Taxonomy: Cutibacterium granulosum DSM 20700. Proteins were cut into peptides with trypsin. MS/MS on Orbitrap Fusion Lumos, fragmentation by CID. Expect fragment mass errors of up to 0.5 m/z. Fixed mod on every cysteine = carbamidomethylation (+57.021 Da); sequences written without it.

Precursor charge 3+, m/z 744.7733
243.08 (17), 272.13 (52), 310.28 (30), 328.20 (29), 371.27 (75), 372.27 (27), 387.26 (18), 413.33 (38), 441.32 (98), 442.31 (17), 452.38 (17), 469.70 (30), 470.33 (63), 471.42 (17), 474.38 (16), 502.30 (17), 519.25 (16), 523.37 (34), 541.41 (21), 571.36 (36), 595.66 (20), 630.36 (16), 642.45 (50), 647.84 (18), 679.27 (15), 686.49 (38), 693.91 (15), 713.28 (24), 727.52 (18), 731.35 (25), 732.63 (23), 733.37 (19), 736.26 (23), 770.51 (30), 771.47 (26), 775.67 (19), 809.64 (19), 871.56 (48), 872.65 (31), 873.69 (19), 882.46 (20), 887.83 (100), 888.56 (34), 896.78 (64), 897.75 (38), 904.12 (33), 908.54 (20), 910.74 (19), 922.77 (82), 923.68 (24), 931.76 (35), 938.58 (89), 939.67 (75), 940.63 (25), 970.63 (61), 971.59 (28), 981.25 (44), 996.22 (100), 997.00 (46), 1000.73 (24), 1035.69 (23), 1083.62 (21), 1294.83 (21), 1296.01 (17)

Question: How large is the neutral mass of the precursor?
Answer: Using (m/z − 1.00728) × 3, the mass is 2231.298 Da.

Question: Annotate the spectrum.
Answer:
y2+ +PR	272.13
y3+ +V	371.27
y4+ +V	470.33
y5+ +T	571.36
y6+ +A	642.45
y8+ +GA	770.51
y10+ +PA	938.58
y19++	896.78
b3+ +LTL	328.20
b4+ +L	441.32
b8+	809.64
b10+ +IL	1035.69
b13+ +TGT	1294.83
b13++	647.84
b19++	882.46
b20++ +V	931.76
b21++ +V	981.25
y4-H2O+	452.38
y21-H2O++	1000.73
b3-H2O+	310.28
b20-H2O++ or b9+	922.77
y3+ isotope	372.27
b4+ isotope	442.31
y4+ isotope	471.42
b13+ isotope	1296.01

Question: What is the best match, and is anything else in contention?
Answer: LTLLPGDVILTGTPAGAATVVPR
Posterior probability: 99%

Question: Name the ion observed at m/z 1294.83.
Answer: The peak at m/z 1294.83 comes from b13+, that is, the first 13 residues (LTLLPGDVILTGT), charge 1+.

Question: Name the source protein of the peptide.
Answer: 2-hydroxyhepta-2,4-diene-1,7-dioate isomerase (H641_02419, U1GI36), residues 244 to 266.

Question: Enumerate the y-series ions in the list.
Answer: y2, y3, y4, y5, y6, y8, y10 and y19.

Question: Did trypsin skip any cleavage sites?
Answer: No site was missed.